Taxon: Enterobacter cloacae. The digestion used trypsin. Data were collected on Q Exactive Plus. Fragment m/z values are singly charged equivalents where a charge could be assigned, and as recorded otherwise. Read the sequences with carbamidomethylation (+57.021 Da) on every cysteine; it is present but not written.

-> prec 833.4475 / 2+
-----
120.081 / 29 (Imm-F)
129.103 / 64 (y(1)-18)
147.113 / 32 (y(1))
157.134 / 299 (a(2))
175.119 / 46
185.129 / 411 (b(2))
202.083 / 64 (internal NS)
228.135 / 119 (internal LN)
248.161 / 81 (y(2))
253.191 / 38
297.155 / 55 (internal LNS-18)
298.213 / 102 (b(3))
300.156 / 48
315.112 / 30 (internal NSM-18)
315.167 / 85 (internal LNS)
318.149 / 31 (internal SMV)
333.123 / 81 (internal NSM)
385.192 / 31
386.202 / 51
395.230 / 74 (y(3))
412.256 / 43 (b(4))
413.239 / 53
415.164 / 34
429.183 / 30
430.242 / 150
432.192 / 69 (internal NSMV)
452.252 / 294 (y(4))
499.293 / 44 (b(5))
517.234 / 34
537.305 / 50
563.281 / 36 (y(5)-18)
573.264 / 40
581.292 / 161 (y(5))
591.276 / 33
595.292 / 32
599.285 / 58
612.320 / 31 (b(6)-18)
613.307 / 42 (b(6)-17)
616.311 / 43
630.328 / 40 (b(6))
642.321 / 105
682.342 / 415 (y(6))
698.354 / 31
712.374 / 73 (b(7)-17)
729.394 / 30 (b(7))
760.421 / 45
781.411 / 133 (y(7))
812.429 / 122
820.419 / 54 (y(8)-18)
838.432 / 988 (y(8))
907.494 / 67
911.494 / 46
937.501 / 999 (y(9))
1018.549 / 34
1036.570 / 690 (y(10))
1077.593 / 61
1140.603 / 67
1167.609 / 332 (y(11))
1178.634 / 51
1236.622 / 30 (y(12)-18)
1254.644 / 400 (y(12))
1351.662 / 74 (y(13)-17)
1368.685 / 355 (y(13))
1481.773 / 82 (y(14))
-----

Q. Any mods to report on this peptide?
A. The answer is no.

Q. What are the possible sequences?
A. ALLNSMVVGVTEGFTK
Probability: 99%